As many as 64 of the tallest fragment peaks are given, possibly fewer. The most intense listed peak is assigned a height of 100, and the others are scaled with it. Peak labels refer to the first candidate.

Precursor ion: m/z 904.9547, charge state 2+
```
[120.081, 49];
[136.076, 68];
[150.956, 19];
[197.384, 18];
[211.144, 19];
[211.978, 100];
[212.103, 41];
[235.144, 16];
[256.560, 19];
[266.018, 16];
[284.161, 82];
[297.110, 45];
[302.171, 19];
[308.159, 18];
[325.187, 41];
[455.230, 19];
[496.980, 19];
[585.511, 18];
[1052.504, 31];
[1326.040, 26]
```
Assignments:
1052.50,y9
212.10,b2
325.19,b3
308.16,b3-17
455.23,b4-17
120.08,F immonium
Candidate peptides:
#1 NPLFDAVFSMQNANIK 0.60
#2 none of these 0.40
Precursor neutral mass: 1807.895 Da

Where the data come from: The sample analysed here came from Bacillus subtilis subsp. subtilis str. 168. Experimental condition: strain: 168. enzyme=trypsin. Mass spectrometer: Q Exactive.